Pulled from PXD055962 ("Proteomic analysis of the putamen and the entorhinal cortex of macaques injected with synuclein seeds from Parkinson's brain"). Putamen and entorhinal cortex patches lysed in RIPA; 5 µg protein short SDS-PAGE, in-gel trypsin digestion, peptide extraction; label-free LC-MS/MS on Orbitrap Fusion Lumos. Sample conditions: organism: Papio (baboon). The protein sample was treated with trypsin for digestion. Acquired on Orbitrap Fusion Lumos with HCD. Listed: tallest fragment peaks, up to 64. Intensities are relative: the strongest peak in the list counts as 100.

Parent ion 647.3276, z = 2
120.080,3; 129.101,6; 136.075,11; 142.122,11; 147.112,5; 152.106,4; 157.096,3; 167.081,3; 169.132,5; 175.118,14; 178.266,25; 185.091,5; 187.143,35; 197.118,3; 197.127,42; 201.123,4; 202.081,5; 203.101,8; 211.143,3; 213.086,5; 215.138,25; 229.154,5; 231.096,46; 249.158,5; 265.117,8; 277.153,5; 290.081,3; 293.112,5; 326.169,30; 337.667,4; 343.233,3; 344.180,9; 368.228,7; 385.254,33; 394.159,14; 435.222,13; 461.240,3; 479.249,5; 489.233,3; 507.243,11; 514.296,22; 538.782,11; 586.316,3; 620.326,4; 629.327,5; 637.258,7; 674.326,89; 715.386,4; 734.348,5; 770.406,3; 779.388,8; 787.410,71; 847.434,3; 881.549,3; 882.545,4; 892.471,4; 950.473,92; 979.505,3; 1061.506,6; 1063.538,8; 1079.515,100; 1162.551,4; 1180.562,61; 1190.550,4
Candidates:
1. ITEYLC(+57.02)EPLR: very high
Modifications: carbamidomethylation on C6; Chemical formula: C57H92N14O18S; Precursor error: -2.2 ppm; Intensity explained: 81%; Cleavages seen: 8 of 9; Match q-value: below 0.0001; Measured neutral mass: 1292.641 Da
Fragment ions:
120.080,3 = unassigned; 129.101,6 = unassigned; 136.075,11 = Imm-Y; 142.122,11 = unassigned; 147.112,5 = unassigned; 152.106,4 = unassigned; 157.096,3 = unassigned; 167.081,3 = unassigned; 169.132,5 = unassigned; 175.118,14 = y1; 178.266,25 = unassigned; 185.091,5 = unassigned; 187.143,35 = a2; 197.118,3 = unassigned; 197.127,42 = b2-18; 201.123,4 = unassigned; 202.081,5 = unassigned; 203.101,8 = int TE-28; 211.143,3 = int PL; 213.086,5 = int TE-18; 215.138,25 = b2; 229.154,5 = unassigned; 231.096,46 = int TE; 249.158,5 = int YL-28; 265.117,8 = int EY-28; 277.153,5 = int YL; 290.081,3 = int C(+57.02)E; 293.112,5 = int EY; 326.169,30 = b3-18; 337.667,4 = y5^2; 343.233,3 = unassigned; 344.180,9 = b3; 368.228,7 = y3-17; 385.254,33 = y3; 394.159,14 = int TEY; 435.222,13 = unassigned; 461.240,3 = unassigned; 479.249,5 = a4; 489.233,3 = b4-18; 507.243,11 = b4; 514.296,22 = y4; 538.782,11 = unassigned; 586.316,3 = unassigned; 620.326,4 = b5; 629.327,5 = unassigned; 637.258,7 = unassigned; 674.326,89 = y5; 715.386,4 = unassigned; 734.348,5 = unassigned; 770.406,3 = unassigned; 779.388,8 = unassigned; 787.410,71 = y6; 847.434,3 = unassigned; 881.549,3 = unassigned; 882.545,4 = unassigned; 892.471,4 = unassigned; 950.473,92 = y7; 979.505,3 = unassigned; 1061.506,6 = y8-18; 1063.538,8 = unassigned; 1079.515,100 = y8; 1162.551,4 = y9-18; 1180.562,61 = y9; 1190.550,4 = unassigned